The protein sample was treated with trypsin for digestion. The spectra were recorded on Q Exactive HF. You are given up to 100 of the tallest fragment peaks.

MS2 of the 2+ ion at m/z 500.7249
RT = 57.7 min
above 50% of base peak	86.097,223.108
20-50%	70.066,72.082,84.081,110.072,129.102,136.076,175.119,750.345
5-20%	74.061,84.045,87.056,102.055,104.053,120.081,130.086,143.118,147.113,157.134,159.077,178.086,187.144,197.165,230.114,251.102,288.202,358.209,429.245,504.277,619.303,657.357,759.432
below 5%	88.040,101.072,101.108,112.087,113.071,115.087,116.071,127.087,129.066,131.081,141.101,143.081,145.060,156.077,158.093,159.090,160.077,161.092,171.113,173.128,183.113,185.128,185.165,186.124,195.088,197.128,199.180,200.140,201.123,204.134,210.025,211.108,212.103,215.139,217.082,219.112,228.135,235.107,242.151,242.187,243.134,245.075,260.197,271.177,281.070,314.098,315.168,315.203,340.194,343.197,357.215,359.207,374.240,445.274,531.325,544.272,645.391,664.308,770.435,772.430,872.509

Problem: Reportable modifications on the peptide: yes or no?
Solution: No, there is none to report.

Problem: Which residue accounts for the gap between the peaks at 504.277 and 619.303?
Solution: Subtraction gives 115.026, which matches the residue mass of aspartate (D) (115.027).

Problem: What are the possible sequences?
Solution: SYMDSEIR
Confidence: secure, 99%

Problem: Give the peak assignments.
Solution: 223.108 -> a2, 86.097 -> imm L/I, 136.076 -> imm Y, 750.345 -> y6, 175.119 -> y1, 619.303 -> y5, 504.277 -> y4, 104.053 -> imm M, 251.102 -> b2, 288.202 -> y2, 102.055 -> imm E, 84.045 -> imm E-H2O, 88.040 -> imm D, 215.139 -> internal-EI-CO, 243.134 -> internal-EI, 271.177 -> y2-NH3, 158.093 -> y1-NH3, 112.087 -> imm R-NH3, 217.082 -> internal-SE
Apparently also in the isolation window: TGALLDAPGGK, charge 2, m/z 500.28; its peaks: 147.113 -> y1, 159.077 -> b2, 204.134 -> y2, 230.114 -> b3, 343.197 -> b4, 358.209 -> y4, 429.245 -> y5, 544.272 -> y6, 657.357 -> y7, 770.435 -> y8